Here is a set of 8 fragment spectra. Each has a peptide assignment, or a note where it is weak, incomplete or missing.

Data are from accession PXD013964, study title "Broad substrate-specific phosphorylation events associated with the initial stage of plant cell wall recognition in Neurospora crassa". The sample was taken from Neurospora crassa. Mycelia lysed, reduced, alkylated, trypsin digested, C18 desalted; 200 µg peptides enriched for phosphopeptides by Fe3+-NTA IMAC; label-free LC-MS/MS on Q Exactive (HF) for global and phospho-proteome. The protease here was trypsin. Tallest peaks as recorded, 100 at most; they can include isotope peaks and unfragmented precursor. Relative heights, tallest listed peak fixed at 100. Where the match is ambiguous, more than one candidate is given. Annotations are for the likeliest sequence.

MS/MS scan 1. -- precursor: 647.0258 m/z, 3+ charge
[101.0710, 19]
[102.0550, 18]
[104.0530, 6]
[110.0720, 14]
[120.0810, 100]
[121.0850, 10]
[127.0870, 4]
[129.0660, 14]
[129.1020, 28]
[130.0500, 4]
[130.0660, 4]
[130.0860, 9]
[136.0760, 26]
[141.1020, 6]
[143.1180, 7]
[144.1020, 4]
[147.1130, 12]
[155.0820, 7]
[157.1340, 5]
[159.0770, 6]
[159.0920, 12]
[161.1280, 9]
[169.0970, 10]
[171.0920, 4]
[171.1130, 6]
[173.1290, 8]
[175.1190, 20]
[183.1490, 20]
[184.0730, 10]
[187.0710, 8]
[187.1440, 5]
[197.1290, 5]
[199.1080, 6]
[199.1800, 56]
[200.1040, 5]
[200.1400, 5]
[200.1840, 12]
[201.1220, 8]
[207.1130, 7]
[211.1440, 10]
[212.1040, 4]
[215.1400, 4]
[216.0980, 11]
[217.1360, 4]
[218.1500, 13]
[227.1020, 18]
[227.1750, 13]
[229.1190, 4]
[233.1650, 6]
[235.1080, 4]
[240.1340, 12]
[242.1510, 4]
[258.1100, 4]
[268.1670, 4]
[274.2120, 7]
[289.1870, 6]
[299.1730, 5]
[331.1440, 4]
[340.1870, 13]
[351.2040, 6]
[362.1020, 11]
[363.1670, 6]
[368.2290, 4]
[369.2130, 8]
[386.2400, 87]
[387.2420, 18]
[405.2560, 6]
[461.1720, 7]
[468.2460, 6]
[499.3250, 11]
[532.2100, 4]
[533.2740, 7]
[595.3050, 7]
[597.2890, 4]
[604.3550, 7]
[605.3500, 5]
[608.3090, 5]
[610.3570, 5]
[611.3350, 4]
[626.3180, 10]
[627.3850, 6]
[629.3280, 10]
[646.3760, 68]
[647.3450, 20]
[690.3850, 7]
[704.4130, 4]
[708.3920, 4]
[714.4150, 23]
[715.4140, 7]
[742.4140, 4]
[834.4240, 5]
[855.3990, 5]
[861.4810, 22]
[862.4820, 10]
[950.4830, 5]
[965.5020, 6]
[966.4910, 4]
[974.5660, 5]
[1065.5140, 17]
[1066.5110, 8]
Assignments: y1 = 147.1130 | y2 = 218.1500 | y3 = 289.1870 | y4 = 386.2400 | y5 = 499.3250 | y6 = 627.3850 | y7 = 714.4150 | y8 = 861.4810 | y9 = 974.5660 | b2 = 129.0660 | b3 = 258.1100 | b5 = 468.2460 | b7 = 626.3180 | b10 = 965.5020 | y1-H2O = 129.1020 | y1-NH3 = 130.0860 | y2-H2O = 200.1400 | y2-NH3 = 201.1220 | y4-H2O = 368.2290 | y4-NH3 = 369.2130 | y6-NH3 = 610.3570 | b7-H2O = 608.3090 | a2 = 101.0710 | internal-PAA = 240.1340 | internal-PIG = 268.1670 | internal-EPI = 340.1870 | internal-FSQ = 363.1670 | internal-PIGTPE = 595.3050 | Imm-E = 102.0550 | Imm-F = 120.0810 | Imm-F M+1 = 121.0850 | y4 M+1 = 387.2420 | y7 M+1 = 715.4140 | y8 M+1 = 862.4820
Top candidate: AGEPIGTPELLFSQIPAAK
Estimated probability: 0.99
Alternatives: nothing close
Calculated monoisotopic mass: 1938.0462 Da | Error: +4.8 ppm | Bonds covered: 13 of 18

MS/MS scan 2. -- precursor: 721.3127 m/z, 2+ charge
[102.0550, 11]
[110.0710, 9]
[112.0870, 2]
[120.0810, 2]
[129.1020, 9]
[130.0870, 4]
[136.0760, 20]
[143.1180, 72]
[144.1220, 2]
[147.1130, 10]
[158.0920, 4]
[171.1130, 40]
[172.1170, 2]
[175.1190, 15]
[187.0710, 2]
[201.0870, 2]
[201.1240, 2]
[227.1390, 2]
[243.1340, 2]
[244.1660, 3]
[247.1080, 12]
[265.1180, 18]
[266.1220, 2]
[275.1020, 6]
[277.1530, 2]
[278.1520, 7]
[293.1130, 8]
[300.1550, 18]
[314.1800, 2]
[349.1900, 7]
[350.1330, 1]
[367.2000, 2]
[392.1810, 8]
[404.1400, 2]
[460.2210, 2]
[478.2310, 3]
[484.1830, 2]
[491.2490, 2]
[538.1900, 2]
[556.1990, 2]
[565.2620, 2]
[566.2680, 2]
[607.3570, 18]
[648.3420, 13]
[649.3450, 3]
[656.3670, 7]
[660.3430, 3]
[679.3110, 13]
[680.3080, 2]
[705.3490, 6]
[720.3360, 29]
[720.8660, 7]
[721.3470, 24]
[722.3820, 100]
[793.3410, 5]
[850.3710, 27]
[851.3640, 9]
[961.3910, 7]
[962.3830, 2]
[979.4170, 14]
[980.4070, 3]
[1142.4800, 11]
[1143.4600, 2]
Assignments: y1 = 147.1130 | y2 = 278.1520 | y3 = 349.1900 | y4 = 478.2310 | y5 = 565.2620 | y7 = 679.3110 | y8 = 793.3410 | y9 = 850.3710 | y10 = 979.4170 | y11 = 1142.4800 | b2 = 171.1130 | b3 = 300.1550 | y1-H2O = 129.1020 | y1-NH3 = 130.0870 | y4-H2O = 460.2210 | y10-H2O = 961.3910 | a2 = 143.1180 | internal-EG = 187.0710 | internal-EA = 201.0870 | internal-IE = 243.1340 | internal-EY-CO = 265.1180 | internal-EY-H2O = 275.1020 | internal-EY = 293.1130 | internal-YEG = 350.1330 | Imm-E = 102.0550 | Imm-Y = 136.0760 | a2 M+1 = 144.1220 | b2 M+1 = 172.1170 | internal-EY-CO M+1 = 266.1220 | y5 M+1 = 566.2680 | y7 M+1 = 680.3080
Top candidate: GIEYEGNGGSEAMK
Estimated probability: 0.99
Alternatives: nothing close
Calculated monoisotopic mass: 1440.6191 Da | Error: -5.7 ppm | Bonds covered: 11 of 13

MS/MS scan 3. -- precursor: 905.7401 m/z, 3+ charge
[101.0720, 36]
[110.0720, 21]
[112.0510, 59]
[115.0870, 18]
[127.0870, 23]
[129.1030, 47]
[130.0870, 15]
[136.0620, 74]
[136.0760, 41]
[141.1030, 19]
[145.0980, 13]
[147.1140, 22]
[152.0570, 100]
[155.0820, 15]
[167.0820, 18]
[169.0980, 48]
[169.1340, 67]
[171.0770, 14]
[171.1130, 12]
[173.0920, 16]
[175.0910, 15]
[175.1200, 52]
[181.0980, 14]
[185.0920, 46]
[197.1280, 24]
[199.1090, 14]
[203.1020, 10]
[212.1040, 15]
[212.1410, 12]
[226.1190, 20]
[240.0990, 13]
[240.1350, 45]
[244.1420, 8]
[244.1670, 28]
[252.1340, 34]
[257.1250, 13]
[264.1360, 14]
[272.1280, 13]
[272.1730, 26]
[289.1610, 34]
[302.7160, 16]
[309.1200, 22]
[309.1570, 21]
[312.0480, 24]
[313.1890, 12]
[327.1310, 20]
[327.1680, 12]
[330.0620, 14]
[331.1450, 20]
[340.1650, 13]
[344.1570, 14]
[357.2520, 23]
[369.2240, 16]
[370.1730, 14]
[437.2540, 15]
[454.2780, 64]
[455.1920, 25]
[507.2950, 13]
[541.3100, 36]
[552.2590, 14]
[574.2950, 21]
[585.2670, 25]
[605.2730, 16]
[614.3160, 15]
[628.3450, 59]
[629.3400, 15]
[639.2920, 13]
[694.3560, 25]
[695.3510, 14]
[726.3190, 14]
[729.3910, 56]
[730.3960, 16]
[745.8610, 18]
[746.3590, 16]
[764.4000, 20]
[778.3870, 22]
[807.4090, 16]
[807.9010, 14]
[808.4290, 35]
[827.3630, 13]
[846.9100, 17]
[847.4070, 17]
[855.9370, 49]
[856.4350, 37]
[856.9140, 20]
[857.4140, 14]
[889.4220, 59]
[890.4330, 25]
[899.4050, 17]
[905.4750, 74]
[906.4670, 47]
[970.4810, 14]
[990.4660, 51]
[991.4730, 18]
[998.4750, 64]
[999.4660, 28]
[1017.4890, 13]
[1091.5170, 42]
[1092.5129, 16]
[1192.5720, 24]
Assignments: y1 = 175.1200 | y4 = 552.2590 | y5 = 639.2920 | y6 = 726.3190 | y7 = 827.3630 | b9 = 899.4050 | b10 = 998.4750 | y2-H3PO4 = 244.1420 | y4-H3PO4 = 454.2780 | y5-H3PO4 = 541.3100 | y6-H3PO4 = 628.3450 | y7-H3PO4 = 729.3910 | y8-H3PO4 = 889.4220 | y9-H3PO4 = 990.4660 | y10-H3PO4 = 1091.5170 | y11-H3PO4 = 1192.5720 | a10 = 970.4810 | internal-GPG = 212.1040 | internal-PAA = 240.1350 | internal-SSP = 272.1280 | internal-PAAS = 327.1680 | Imm-H = 110.0720 | Imm-Y = 136.0760 | y7-H3PO4 M+1 = 730.3960 | y8-H3PO4 M+1 = 890.4330 | y9-H3PO4 M+1 = 991.4730 | y10-H3PO4 M+1 = 1092.5129
Top candidate: YGPGTTAHNVPAASTTTTC[Carbamidomethyl]TSSPIS[Phospho]R
Estimated probability: 0.98
Alternatives: nothing close
Calculated monoisotopic mass: 2714.2007 Da | Error: -0.8 ppm | Bonds covered: 7 of 25

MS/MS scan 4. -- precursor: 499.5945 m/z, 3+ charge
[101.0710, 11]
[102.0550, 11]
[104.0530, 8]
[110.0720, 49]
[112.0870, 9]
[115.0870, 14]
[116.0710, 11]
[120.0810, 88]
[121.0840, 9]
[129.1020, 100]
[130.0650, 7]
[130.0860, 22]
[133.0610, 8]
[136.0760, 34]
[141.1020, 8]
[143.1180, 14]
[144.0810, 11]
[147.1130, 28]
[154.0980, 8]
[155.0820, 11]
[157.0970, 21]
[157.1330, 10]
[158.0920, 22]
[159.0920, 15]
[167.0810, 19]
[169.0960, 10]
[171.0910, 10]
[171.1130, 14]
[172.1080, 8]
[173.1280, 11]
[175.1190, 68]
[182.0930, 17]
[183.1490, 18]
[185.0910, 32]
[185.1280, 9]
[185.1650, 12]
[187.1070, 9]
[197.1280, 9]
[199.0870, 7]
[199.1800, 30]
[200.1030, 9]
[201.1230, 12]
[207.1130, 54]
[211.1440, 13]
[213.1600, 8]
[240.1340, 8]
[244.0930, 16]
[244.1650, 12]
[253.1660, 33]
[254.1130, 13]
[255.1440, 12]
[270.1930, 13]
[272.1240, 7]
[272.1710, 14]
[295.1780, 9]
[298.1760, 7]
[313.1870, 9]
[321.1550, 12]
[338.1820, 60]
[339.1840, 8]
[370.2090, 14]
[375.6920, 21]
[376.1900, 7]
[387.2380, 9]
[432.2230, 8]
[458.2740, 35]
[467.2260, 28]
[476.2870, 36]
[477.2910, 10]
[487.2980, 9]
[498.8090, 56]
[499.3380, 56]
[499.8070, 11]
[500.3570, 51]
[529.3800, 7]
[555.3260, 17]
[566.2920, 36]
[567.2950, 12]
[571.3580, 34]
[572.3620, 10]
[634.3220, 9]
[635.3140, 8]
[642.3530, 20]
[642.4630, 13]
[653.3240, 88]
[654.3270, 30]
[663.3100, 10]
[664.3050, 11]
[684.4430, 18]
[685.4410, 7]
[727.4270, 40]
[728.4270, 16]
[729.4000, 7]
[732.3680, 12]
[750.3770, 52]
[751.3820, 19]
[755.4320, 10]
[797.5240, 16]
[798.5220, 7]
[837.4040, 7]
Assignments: y1 = 175.1190 | y2 = 338.1820 | y3 = 467.2260 | y4 = 566.2920 | y5 = 653.3240 | y6 = 750.3770 | y6²⁺ = 375.6920 | y7 = 837.4040 | b4 = 476.2870 | y1-NH3 = 158.0920 | y2-NH3 = 321.1550 | y5-H2O = 635.3140 | y6-H2O = 732.3680 | b4-H2O = 458.2740 | b5-H2O = 555.3260 | a2 = 207.1130 | internal-PS-CO = 157.0970 | internal-PS-H2O = 167.0810 | internal-SV-H2O = 169.0960 | internal-LP-CO = 183.1490 | internal-PS = 185.0910 | internal-SV = 187.1070 | internal-LP = 211.1440 | internal-PSS-H2O = 254.1130 | internal-PSS = 272.1240 | internal-LPS = 298.1760 | Imm-E = 102.0550 | Imm-R-NH3 = 112.0870 | Imm-F = 120.0810 | Imm-Y = 136.0760 | Imm-F M+1 = 121.0840 | y2 M+1 = 339.1840 | y6²⁺ M+1 = 376.1900 | b4 M+1 = 477.2910 | y4 M+1 = 567.2950 | y5 M+1 = 654.3270 | y6 M+1 = 751.3820
Top candidate: SFKLPSSPSVEYR
Estimated probability: 0.99
Alternatives: nothing close
Calculated monoisotopic mass: 1495.7671 Da | Error: -3.6 ppm | Bonds covered: 8 of 12

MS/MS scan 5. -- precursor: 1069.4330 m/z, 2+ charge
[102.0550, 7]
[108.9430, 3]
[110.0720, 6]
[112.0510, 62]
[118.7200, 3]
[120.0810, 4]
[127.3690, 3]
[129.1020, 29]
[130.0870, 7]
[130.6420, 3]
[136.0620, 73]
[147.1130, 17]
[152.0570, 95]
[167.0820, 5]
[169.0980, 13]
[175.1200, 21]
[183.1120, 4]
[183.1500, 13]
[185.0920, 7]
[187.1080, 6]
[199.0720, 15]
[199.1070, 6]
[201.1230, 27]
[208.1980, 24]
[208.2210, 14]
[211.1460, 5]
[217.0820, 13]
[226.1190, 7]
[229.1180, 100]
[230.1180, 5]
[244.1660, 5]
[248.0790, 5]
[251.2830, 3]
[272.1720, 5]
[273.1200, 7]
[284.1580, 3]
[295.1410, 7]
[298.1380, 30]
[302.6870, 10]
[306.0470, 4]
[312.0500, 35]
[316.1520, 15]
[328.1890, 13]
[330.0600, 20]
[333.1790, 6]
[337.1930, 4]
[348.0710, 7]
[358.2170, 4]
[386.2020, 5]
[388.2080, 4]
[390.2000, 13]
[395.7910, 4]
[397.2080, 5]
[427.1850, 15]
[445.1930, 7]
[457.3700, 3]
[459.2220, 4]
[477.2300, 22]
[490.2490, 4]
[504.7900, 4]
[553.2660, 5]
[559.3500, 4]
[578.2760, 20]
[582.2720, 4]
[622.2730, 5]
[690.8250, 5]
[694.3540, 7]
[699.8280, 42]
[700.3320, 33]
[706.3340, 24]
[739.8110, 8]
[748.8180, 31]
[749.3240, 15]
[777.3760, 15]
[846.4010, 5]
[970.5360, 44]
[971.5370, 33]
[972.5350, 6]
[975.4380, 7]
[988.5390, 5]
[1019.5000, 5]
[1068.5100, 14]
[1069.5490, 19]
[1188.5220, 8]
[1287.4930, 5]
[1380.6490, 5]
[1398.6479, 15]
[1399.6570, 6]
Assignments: y1 = 147.1130 | y3 = 333.1790 | y4 = 390.2000 | y5 = 477.2300 | y6 = 578.2760 | y8 = 706.3340 | y9 = 777.3760 | b2 = 229.1180 | b3 = 328.1890 | y1-H2O = 129.1020 | y1-NH3 = 130.0870 | y3-NH3 = 316.1520 | y5-H2O = 459.2220 | y10-H3PO4 = 846.4010 | y11-H3PO4 = 975.4380 | y16-H3PO4²⁺ = 748.8180 | b4-H2O = 397.2080 | a2 = 201.1230 | internal-EVSE = 445.1930 | Imm-E = 102.0550 | y16-H3PO4²⁺ M+1 = 749.3240
Top candidate: VEVSEPLS[Phospho]GSES[Phospho]AGATSGGEK
Estimated probability: 0.70
Alternatives: VEVSEPLSGS[Phospho]ES[Phospho]AGATSGGEK (0.15); VEVSEPLS[Phospho]GS[Phospho]ESAGATSGGEK (0.05)
The doubt is over which residue is modified.

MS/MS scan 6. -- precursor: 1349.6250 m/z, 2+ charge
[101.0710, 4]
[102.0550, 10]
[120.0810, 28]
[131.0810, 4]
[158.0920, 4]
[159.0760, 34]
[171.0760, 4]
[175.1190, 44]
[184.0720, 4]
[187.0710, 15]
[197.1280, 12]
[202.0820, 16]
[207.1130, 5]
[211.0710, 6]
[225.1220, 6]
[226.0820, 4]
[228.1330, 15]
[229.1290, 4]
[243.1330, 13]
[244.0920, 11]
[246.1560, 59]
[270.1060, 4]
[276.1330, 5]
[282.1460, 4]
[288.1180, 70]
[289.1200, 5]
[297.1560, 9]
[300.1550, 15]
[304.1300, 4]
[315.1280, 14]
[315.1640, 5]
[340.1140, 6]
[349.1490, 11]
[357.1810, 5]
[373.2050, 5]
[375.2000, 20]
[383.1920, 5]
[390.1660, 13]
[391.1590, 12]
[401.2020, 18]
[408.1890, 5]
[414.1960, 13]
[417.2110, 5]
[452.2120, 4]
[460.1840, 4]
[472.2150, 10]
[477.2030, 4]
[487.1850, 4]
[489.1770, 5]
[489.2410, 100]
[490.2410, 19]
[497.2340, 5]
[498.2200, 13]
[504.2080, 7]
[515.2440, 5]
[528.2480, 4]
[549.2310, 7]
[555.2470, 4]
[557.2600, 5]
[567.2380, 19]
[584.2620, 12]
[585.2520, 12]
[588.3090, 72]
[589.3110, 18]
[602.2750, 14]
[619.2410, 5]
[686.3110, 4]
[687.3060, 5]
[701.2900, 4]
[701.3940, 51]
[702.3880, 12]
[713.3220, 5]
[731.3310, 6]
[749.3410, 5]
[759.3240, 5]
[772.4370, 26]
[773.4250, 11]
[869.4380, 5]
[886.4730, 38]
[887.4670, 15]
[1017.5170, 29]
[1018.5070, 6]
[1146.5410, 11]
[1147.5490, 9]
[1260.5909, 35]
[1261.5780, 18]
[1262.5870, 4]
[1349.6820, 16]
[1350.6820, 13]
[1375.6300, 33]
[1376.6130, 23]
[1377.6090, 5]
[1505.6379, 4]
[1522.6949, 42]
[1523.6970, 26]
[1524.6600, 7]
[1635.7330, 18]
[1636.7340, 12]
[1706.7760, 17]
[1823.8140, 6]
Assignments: y1 = 175.1190 | y2 = 246.1560 | y3 = 375.2000 | y4 = 489.2410 | y5 = 588.3090 | y6 = 701.3940 | y7 = 772.4370 | y8 = 886.4730 | y9 = 1017.5170 | y10 = 1146.5410 | y11 = 1260.5909 | y12 = 1375.6300 | y13 = 1522.6949 | b2 = 159.0760 | b3 = 288.1180 | b4 = 401.2020 | b5 = 515.2440 | b6 = 602.2750 | b7 = 749.3410 | y1-NH3 = 158.0920 | y2-NH3 = 229.1290 | y4-NH3 = 472.2150 | y8-NH3 = 869.4380 | y22-H2O²⁺ = 1261.5780 | b3-H2O = 270.1060 | b4-H2O = 383.1920 | b5-H2O = 497.2340 | b5-NH3 = 498.2200 | b6-H2O = 584.2620 | b6-NH3 = 585.2520 | b7-H2O = 731.3310 | a2 = 131.0810 | a4 = 373.2050 | internal-NS-H2O = 184.0720 | internal-GE = 187.0710 | internal-NS = 202.0820 | internal-EL-H2O = 225.1220 | internal-LN = 228.1330 | internal-EL = 243.1330 | internal-QD = 244.0920 | internal-FQ = 276.1330 | internal-GEL-H2O = 282.1460 | internal-LNS-H2O = 297.1560 | internal-GEL = 300.1550 | internal-QDA = 315.1280 | internal-LNS = 315.1640 | internal-NSF = 349.1490 | internal-FQD = 391.1590 | internal-GELN = 414.1960 | internal-NEMN = 489.1770 | Imm-Q = 101.0710 | Imm-E = 102.0550 | Imm-F = 120.0810 | b3 M+1 = 289.1200 | y4 M+1 = 490.2410 | y5 M+1 = 589.3110 | y10 M+1 = 1147.5490 | y13 M+1 = 1523.6970
Top candidate: TGELNSFQDALFDNEMNALVNEAR
Estimated probability: 0.99
Alternatives: nothing close
Calculated monoisotopic mass: 2697.2341 Da | Error: +0.5 ppm | Bonds covered: 19 of 23

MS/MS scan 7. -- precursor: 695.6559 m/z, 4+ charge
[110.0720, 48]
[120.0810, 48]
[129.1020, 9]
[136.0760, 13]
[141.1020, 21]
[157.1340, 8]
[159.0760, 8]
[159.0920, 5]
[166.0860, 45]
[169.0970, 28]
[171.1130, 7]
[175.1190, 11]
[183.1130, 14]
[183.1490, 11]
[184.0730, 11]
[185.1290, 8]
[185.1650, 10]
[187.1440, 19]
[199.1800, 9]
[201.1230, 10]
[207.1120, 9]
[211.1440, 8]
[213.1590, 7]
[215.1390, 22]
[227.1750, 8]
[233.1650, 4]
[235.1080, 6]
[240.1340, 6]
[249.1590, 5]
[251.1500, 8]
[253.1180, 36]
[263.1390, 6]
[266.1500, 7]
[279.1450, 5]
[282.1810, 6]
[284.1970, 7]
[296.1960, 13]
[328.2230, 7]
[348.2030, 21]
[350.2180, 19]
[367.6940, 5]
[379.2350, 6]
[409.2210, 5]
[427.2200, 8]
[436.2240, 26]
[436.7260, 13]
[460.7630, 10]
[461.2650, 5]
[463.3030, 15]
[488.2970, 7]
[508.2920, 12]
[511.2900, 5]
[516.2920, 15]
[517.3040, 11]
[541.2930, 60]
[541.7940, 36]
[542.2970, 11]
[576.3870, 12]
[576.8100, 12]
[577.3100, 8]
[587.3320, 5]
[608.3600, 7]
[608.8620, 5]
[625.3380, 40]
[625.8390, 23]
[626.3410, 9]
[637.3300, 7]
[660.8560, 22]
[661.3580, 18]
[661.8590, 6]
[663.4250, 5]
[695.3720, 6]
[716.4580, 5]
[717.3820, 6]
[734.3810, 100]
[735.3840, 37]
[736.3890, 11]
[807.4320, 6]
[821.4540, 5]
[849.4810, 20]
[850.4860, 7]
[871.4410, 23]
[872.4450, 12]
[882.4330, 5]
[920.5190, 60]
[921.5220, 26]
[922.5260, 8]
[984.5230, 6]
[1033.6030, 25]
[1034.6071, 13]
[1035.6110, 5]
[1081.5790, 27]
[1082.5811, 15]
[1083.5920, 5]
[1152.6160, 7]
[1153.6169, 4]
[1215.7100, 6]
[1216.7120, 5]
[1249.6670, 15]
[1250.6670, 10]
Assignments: y1 = 175.1190 | y3 = 409.2210 | y4 = 508.2920 | y5 = 637.3300 | y6 = 734.3810 | y6²⁺ = 367.6940 | y7 = 871.4410 | y7²⁺ = 436.2240 | y8 = 984.5230 | y9 = 1081.5790 | y9²⁺ = 541.2930 | y10 = 1152.6160 | y10²⁺ = 576.8100 | y11 = 1249.6670 | y11²⁺ = 625.3380 | y12²⁺ = 660.8560 | y14³⁺ = 516.2920 | b2 = 213.1590 | b3 = 350.2180 | b4 = 463.3030 | b5 = 576.3870 | b6 = 663.4250 | b8 = 849.4810 | b9 = 920.5190 | b9²⁺ = 460.7630 | b10 = 1033.6030 | b10²⁺ = 517.3040 | y7-H2O²⁺ = 427.2200 | b12-H2O²⁺ = 608.3600 | a2 = 185.1650 | internal-AP-CO = 141.1020 | internal-AL-CO = 157.1340 | internal-SA = 159.0760 | internal-AP = 169.0970 | internal-LS-H2O = 183.1130 | internal-PL-CO = 183.1490 | internal-AL = 185.1290 | internal-TL-CO = 187.1440 | internal-LL-CO = 199.1800 | internal-LS = 201.1230 | internal-SF-CO = 207.1120 | internal-PL = 211.1440 | internal-TL = 215.1390 | internal-LL = 227.1750 | internal-SF = 235.1080 | internal-APA = 240.1340 | internal-HL = 251.1500 | internal-PAP = 266.1500 | internal-IAP = 282.1810 | internal-ALV = 284.1970 | internal-TLI = 328.2230 | internal-PLH = 348.2030 | internal-PAPL = 379.2350 | Imm-H = 110.0720 | Imm-F = 120.0810 | y7²⁺ M+1 = 436.7260 | b9²⁺ M+1 = 461.2650 | y9²⁺ M+1 = 541.7940 | y9²⁺ M+2 = 542.2970 | y10²⁺ M+1 = 577.3100 | b12-H2O²⁺ M+1 = 608.8620 | y11²⁺ M+1 = 625.8390 | y11²⁺ M+2 = 626.3410 | y12²⁺ M+1 = 661.3580 | y12²⁺ M+2 = 661.8590 | y6 M+1 = 735.3840 | y6 M+2 = 736.3890 | b8 M+1 = 850.4860 | y7 M+1 = 872.4450 | b9 M+1 = 921.5220 | b9 M+2 = 922.5260 | b10 M+1 = 1034.6071 | b10 M+2 = 1035.6110 | y9 M+1 = 1082.5811 | y9 M+2 = 1083.5920 | y10 M+1 = 1153.6169 | y11 M+1 = 1250.6670
Top candidate: LVHLLSADALVTLIAPAPLHPEVSFR
Estimated probability: 0.99
Alternatives: nothing close
Calculated monoisotopic mass: 2778.5796 Da | Error: +5.3 ppm | Bonds covered: 20 of 25

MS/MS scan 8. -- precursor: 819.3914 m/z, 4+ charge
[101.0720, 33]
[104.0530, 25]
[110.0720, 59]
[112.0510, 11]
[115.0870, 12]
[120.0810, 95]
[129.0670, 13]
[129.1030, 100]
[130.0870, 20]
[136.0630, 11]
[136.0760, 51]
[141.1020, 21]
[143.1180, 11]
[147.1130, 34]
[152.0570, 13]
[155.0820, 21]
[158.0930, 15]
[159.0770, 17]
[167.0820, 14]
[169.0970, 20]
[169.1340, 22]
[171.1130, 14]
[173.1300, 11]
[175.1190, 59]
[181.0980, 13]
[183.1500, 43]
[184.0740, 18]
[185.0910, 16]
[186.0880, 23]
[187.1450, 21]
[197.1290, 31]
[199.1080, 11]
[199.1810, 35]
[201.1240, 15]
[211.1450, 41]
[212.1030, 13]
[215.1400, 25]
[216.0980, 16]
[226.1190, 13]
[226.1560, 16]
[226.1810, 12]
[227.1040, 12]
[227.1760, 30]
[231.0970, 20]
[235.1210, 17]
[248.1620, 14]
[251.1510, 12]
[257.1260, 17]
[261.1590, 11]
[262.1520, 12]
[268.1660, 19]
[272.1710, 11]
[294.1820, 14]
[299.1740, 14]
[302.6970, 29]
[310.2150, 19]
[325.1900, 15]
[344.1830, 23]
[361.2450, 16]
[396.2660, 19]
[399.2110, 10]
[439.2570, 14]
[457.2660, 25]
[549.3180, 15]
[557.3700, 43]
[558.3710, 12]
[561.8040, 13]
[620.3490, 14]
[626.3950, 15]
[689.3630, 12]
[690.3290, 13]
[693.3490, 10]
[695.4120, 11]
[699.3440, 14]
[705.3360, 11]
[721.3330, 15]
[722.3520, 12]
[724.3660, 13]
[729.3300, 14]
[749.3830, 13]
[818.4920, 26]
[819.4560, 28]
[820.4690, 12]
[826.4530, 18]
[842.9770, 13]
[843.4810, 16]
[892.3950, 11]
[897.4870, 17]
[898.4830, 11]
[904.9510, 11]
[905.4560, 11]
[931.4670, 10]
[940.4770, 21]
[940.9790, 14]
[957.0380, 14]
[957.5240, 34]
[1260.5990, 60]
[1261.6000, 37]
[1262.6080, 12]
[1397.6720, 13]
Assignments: y1 = 175.1190 | b2 = 226.1560 | b4 = 396.2660 | b7 = 695.4120 | b8 = 826.4530 | b9 = 897.4870 | y1-NH3 = 158.0930 | y7-H3PO4 = 729.3300 | y8-H3PO4 = 892.3950 | y12-H3PO4 = 1260.5990 | y13-H3PO4 = 1397.6720 | y13-H3PO4²⁺ = 699.3440 | y17-H3PO4²⁺ = 904.9510 | y18-H3PO4²⁺ = 940.4770 | internal-NAA = 257.1260 | internal-PGL = 268.1660 | internal-GQL = 299.1740 | Imm-Q = 101.0720 | Imm-M = 104.0530 | Imm-H = 110.0720 | Imm-Y = 136.0760 | b9 M+1 = 898.4830 | y17-H3PO4²⁺ M+1 = 905.4560 | y18-H3PO4²⁺ M+1 = 940.9790 | y12-H3PO4 M+1 = 1261.6000 | y12-H3PO4 M+2 = 1262.6080
Top candidate: KPGLPTTMASQNAAGQLLHPGTIYGQGNES[Phospho]R
Estimated probability: 0.55
Alternatives: KPGLPTTMASQNAAGQLLHPGT[Phospho]IYGQGNESR (0.30)
The doubt is over which residue is modified.